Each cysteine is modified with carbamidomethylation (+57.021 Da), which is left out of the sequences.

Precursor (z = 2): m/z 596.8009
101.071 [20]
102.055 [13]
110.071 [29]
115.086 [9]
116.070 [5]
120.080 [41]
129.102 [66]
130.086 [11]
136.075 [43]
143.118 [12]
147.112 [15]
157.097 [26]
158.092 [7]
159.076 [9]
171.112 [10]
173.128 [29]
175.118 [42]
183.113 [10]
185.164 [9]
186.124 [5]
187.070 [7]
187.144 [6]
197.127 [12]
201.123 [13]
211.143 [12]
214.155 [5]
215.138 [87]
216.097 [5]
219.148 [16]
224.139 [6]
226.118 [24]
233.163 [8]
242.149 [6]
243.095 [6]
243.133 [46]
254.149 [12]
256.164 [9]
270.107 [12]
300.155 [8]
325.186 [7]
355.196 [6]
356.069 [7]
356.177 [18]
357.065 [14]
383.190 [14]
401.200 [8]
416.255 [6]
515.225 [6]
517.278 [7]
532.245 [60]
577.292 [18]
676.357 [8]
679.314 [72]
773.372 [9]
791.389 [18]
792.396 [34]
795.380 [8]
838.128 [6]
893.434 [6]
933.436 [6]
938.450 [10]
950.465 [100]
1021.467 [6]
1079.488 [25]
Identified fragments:
102.055  Imm-E
120.080  Imm-F
158.092  y(1)-NH3
159.076  GT internal
175.118  y(1)
187.070  EG internal
215.138  a(2)
243.133  b(2)
300.155  b(3)
383.190  b(4)-H2O
401.200  b(4)
532.245  y(5)
679.314  y(6)
792.396  y(7)
933.436  y(9)-NH3
950.465  y(9)
Peptide: IEGTLFGNGER
Certainty: firm, 99%
Lower-ranked matches: none
Mods: none; Calculated monoisotopic mass: 1191.5884 Da; Explained intensity: 47%; Bonds covered: 6 of 10

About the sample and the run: The sample was digested using trypsin. Analysis was carried out on Q Exactive. Charge deconvolution was applied to those fragments whose charge was readable.